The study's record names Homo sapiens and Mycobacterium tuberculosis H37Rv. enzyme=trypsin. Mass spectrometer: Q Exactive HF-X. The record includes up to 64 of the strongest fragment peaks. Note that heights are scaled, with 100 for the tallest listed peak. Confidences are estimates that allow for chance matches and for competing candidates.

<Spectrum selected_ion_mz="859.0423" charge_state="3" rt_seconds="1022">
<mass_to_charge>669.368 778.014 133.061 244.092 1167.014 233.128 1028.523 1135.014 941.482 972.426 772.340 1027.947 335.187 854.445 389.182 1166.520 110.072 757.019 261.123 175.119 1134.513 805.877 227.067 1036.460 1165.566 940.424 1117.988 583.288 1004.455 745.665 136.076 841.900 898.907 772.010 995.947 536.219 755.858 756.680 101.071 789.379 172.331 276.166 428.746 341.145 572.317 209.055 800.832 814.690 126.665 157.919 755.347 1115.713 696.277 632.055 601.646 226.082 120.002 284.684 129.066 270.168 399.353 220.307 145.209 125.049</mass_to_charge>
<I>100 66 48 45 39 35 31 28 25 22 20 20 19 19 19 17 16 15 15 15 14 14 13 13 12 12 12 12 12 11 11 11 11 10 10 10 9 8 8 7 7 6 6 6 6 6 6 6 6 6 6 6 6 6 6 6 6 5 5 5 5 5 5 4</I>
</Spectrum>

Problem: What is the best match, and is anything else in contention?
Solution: DQPYQM(+15.99)DATSEQHSSGQPPQATR (prob. 99%)

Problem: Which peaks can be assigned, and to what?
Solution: y1 = 175.119; y2 = 276.166; y5 = 572.317; y6 = 669.368; y6^2+ = 335.187; y8 = 854.445; y9 = 941.482; y10 = 1028.523; y11 = 1165.566; y11^2+ = 583.288; y14^2+ = 755.347; y15^2+ = 805.877; y17^2+ = 898.907; y18^2+ = 972.426; y19^2+ = 1036.460; y20^2+ = 1117.988; y20^3+ = 745.665; y21^2+ = 1166.520; y21^3+ = 778.014; b2 = 244.092; b3 = 341.145; y18-64^2+ = 940.424; y19-64^2+ = 1004.455; y19-17^2+ = 1027.947; y21-64^2+ = 1134.513; b2-18 = 226.082; b2-17 = 227.067; int PY-28 = 233.128; int PY = 261.123; int QPY = 389.182; int PYQM(+15.99) = 536.219; immonium Q = 101.071; immonium H = 110.072; immonium Y = 136.076; y21-64^2+ 13C = 1135.014; y21^2+ 13C = 1167.014